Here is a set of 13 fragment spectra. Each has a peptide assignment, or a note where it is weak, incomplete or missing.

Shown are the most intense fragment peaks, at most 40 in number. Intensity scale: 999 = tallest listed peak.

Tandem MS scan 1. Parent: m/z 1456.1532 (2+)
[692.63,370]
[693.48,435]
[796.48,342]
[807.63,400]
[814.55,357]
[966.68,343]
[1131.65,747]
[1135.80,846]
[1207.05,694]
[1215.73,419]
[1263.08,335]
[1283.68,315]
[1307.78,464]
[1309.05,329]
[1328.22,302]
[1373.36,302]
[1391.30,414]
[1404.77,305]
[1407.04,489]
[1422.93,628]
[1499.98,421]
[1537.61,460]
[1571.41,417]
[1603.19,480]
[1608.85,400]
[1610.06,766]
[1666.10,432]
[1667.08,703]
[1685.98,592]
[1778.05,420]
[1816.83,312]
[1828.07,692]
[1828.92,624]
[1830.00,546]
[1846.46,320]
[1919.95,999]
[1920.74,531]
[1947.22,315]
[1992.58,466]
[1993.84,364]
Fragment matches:
1135.80 y11
1207.05 y12
1422.93 y14
1307.78 y13
1666.10 y16
807.63 y7
1608.85 y15
692.63 y6
814.55 b7
796.48 b7-H2O
1947.22 b18
Proposed sequence: SYLTGEYPGDYGWDTAGLSADPETFAK [90%]
Calculated monoisotopic mass: 2910.2872 Da; Residues whose order the peaks leave open: S1-Y7, P8-Y11, G17-L18, S19-A20, P22-K27

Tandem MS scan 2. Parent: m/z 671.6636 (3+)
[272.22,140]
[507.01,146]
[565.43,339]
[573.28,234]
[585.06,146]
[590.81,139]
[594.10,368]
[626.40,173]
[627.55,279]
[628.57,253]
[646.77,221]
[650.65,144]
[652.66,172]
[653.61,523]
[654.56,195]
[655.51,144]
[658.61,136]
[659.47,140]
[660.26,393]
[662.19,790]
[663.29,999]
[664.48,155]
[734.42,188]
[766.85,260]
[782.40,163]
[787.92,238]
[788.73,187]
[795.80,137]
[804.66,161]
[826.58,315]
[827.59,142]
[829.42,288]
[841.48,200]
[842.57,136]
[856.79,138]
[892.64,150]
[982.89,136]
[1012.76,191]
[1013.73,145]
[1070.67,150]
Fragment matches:
663.29 y6
594.10 b12^2+
826.58 y7
787.92 b15^2+
1012.76 y8
664.48 y6 iso1
585.06 b12-H2O^2+
507.01 y8^2+
1013.73 y8 iso1
827.59 y7 iso1
Proposed sequence: SGHLGGYGGDVWYPQPPPK picked at isotope +1 [50%]

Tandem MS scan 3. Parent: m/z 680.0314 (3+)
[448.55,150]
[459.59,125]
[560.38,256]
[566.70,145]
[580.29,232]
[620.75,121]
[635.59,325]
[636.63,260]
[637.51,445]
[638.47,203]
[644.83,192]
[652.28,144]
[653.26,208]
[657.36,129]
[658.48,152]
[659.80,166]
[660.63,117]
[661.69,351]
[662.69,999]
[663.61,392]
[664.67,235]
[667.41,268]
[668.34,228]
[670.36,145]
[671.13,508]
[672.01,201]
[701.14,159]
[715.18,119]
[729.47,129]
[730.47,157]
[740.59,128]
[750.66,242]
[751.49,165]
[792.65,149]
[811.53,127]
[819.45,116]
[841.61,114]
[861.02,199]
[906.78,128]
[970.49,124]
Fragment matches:
637.51 y6
635.59 b12-H2O^2+
560.38 b5
750.66 y7
580.29 y5
638.47 y6 iso1
701.14 b13^2+
729.47 b14^2+
657.36 b6
Proposed sequence: SM(ox)IIVPEMIGSIIGVYNGK picked at isotope +1 [40%]; else SMIIVPEM(ox)IGSIIGVYNGK picked at isotope +1 [20%]

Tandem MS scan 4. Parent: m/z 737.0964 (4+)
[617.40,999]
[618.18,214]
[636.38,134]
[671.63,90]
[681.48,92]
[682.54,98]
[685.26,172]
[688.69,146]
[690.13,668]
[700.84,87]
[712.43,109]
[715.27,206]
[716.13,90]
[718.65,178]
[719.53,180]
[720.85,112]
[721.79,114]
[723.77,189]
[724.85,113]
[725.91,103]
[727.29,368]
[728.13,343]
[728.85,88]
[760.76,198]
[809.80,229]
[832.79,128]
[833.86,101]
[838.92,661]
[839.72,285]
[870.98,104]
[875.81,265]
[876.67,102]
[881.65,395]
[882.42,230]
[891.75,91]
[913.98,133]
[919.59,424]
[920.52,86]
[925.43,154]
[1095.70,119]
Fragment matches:
617.40 y16^3+
690.13 b13^2+
919.59 y24^3+
Proposed sequence: STLESM(ox)TDVDPSVHASVHWVSSQYHK picked at isotope +2 [30%]

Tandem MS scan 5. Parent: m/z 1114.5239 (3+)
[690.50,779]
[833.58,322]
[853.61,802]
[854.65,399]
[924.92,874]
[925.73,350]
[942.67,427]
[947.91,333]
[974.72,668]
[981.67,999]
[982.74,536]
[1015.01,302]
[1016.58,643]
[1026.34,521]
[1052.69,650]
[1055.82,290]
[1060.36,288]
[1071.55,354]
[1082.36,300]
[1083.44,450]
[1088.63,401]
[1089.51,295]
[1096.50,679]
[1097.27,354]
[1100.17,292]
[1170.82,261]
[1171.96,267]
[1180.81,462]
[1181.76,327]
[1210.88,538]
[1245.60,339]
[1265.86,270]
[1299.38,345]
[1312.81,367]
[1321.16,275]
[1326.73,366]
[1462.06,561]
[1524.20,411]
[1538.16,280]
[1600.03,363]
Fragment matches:
981.67 y9
853.61 y7
690.50 y6
1052.69 y10
982.74 y9 iso1
1180.81 b25^2+
942.67 b10
854.65 y7 iso1
1600.03 b17
1055.82 b11
1171.96 b25-H2O^2+
1170.82 b12
Proposed sequence: AEATDVANAVLDGSDAVMLSGETAAGAYPEM(ox)AVK picked at isotope +1 [90%]
Calculated monoisotopic mass: 3339.5487 Da; Residues whose order the peaks leave open: A1-V10, G13-V17, M18-A24, G26-A27, P29-K34

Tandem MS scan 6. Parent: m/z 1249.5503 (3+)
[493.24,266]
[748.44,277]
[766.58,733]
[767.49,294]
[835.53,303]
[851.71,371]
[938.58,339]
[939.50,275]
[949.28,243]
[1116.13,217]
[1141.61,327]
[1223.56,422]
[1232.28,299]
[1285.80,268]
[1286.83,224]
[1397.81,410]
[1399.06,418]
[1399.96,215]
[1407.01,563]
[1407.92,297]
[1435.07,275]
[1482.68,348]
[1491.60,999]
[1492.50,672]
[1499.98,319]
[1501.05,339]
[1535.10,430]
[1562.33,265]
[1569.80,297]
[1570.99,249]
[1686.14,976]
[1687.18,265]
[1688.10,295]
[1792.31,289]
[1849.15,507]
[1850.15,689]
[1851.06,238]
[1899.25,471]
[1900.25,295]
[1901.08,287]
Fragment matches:
1491.60 b28^2+
1686.14 b16
766.58 y7
1850.15 b17 iso1
1849.15 b17
1899.25 y18
1535.10 b29^2+
1223.56 y12
1399.06 b13
851.71 b8
938.58 b9
1501.05 b14 iso1
1499.98 b14
1900.25 y18 iso1
767.49 y7 iso1
1435.07 b27^2+
1285.80 b12
493.24 y4
1687.18 b16 iso1
1286.83 b12 iso1
1399.96 b13 iso1
Proposed sequence: YLGPFSGESPSYLTGEYPGDYGWDTAGLSADPETF [90%]
Calculated monoisotopic mass: 3745.6260 Da; Residues whose order the peaks leave open: Y1-E8, P10-Y12, G15-E16, P18-W23, D24-G27, A30-D31, P32-F35

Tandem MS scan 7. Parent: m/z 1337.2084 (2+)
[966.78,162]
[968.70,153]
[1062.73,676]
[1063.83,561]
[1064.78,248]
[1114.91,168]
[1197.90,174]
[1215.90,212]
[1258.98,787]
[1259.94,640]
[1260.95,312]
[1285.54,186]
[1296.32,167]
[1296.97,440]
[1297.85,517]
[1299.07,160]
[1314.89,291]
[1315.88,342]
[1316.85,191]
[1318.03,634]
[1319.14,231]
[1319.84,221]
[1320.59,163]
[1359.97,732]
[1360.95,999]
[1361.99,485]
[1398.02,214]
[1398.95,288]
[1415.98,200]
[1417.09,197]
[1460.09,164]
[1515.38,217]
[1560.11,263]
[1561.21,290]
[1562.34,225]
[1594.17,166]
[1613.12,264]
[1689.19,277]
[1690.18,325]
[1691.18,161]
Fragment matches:
1258.98 y11
1359.97 y12
1062.73 y9
1259.94 y11 iso1
1063.83 y9 iso1
1690.18 y15 iso1
1314.89 b13
1561.21 y14 iso1
1689.19 y15
1560.11 y14
1398.02 b14-H2O
1215.90 b12
1415.98 b14
1417.09 b14 iso1
1197.90 b12-H2O
1114.91 b11
1594.17 b16-H2O
Proposed sequence: PGFIVEGATLETVTPVPYDVVNDLK [90%]
Calculated monoisotopic mass: 2672.3949 Da; Residues whose order the peaks leave open: P1-L10, P15-V16, P17-K25

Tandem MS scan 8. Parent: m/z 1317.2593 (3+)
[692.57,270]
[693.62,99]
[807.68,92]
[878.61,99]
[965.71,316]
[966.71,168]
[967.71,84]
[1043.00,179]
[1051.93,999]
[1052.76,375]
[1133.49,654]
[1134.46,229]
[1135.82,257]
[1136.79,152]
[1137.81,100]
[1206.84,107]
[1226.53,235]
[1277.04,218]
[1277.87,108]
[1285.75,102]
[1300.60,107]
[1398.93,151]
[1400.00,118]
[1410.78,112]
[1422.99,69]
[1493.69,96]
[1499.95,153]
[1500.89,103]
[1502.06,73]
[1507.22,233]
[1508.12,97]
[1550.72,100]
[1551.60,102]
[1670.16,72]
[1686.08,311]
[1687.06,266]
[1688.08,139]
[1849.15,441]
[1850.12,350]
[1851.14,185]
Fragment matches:
1051.93 y20^2+
1133.49 y21^2+
1849.15 b17
1850.12 b17 iso1
965.71 y9
1686.08 b16
692.57 y6
1135.82 y11
1226.53 y23^2+
1277.04 y24^2+
966.71 y9 iso1
1499.95 b14
1136.79 y11 iso1
1398.93 b13
1400.00 b13 iso1
1206.84 y12
1500.89 b14 iso1
1285.75 b12
693.62 y6 iso1
878.61 y8
807.68 y7
1422.99 y14
Proposed sequence: YLGPFSGESPSYLTGEYPGDYGW(kyn)DTAGLSADPETFAK [35%]

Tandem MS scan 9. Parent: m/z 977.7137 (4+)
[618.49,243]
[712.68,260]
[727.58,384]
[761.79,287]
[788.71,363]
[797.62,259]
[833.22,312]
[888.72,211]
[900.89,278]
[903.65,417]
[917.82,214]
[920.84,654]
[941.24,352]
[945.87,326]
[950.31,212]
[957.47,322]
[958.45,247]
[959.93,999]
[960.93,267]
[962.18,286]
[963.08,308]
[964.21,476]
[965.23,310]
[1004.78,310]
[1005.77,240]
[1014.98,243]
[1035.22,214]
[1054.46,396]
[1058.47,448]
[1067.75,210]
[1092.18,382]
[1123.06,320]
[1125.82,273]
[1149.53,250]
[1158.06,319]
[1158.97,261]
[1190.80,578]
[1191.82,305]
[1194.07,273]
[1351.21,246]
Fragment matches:
920.84 y16^2+
1190.80 y10
1058.47 y19^2+
903.65 y8
727.58 b7
788.71 y7
941.24 b20^2+
1158.06 y21^2+
1004.78 y9
1191.82 y10 iso1
712.68 b15^2+
797.62 b17^2+
1014.98 y18^2+
618.49 y5
1005.77 y9 iso1
1035.22 b22^2+
888.72 b19-H2O^2+
Proposed sequence: M(ox)TPQPGVPAEEAGAAVAAESSTGTW(kyn)TTVWTDGLTNLDR [35%]

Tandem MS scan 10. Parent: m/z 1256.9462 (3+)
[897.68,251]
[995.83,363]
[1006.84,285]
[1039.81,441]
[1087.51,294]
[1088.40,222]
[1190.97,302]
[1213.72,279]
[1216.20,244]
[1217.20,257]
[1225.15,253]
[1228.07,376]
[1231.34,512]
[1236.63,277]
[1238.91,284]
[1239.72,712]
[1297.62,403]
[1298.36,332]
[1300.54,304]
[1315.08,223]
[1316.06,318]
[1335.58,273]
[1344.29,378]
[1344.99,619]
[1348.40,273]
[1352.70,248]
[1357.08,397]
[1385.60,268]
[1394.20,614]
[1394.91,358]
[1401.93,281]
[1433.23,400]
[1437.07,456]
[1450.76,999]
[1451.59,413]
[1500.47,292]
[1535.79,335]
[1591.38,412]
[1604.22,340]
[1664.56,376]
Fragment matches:
1239.72 y11
1437.07 b28^2+
1344.29 y25^2+
1228.07 y34^3+
1604.22 b31^2+
1316.06 y24^2+
1087.51 b21^2+
1335.58 y25-NH3^2+ or y25-H2O^2+
Proposed sequence: SLLEEQAVIVGGSNHSHATQDLQDSIAAGNYPEW(kyn)K [35%]

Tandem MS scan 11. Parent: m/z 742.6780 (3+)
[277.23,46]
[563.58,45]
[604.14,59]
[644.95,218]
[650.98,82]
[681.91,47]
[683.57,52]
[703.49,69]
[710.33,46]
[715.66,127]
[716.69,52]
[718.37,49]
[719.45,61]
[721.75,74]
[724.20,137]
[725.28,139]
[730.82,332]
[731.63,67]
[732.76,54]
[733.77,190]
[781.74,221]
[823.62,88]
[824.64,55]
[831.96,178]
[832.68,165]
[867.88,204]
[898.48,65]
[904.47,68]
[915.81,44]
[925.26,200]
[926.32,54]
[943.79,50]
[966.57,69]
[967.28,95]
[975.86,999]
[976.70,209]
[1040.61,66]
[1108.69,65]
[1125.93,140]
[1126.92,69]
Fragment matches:
975.86 y17^2+
781.74 y13^2+
867.88 y15^2+
925.26 y16^2+
831.96 y14^2+
724.20 y12^2+
967.28 b17^2+ or y17-NH3^2+
650.98 y17^3+
Proposed sequence: FETDATN(deam)GTAHFLEHM(ox)IFK [75%]

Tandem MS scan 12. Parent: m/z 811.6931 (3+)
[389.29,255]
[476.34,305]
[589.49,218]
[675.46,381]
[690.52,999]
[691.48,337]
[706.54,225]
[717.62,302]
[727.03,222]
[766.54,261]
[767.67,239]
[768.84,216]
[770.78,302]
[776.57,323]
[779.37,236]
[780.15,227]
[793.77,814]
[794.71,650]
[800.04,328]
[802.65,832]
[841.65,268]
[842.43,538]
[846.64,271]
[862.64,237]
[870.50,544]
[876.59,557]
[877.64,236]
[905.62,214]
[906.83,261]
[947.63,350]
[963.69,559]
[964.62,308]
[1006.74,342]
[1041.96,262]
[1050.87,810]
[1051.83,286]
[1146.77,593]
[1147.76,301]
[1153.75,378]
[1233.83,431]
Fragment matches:
690.52 y6
1050.87 y20^2+
963.69 y9
876.59 y8
691.48 y6 iso1
964.62 y9 iso1
766.54 b7
877.64 y8 iso1
779.37 b15^2+
727.03 b14-H2O^2+
Proposed sequence: GEFPGDYGW(kyn)DTAGLSADPEAFAR [35%]

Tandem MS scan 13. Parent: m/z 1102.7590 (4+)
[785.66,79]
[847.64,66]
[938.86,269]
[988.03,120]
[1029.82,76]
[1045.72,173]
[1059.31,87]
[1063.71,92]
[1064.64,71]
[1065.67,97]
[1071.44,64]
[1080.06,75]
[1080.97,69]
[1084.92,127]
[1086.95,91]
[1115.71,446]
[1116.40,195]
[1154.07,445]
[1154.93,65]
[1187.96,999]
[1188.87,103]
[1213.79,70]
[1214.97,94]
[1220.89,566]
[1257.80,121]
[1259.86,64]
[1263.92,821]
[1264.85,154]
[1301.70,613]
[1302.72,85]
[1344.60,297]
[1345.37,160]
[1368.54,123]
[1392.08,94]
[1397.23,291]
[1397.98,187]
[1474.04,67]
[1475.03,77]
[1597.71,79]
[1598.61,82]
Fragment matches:
1045.72 y9
1257.80 y22^2+
1063.71 b10
1597.71 b29^2+
785.66 y7
1475.03 y13 iso1
1064.64 b10 iso1
1213.79 y11
1474.04 y13
847.64 b8
Proposed sequence: AM(ox)SAEIEVTDGPNDEGEMFTRPGRPNDFLPAPYPNEQAAR picked at isotope +2 [30%]; else AMSAEIEVTDGPNDEGEM(ox)FTRPGRPNDFLPAPYPNEQAAR picked at isotope +2 [20%]

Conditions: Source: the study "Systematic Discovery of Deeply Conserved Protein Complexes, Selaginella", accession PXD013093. This sample is of Selaginella moellendorffii origin. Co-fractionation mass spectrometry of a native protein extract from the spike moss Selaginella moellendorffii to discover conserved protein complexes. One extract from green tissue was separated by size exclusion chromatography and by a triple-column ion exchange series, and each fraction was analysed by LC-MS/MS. enzyme=trypsin. Data were collected on Orbitrap Fusion Lumos. MS2 resolution: low (0.5 m/z tolerance).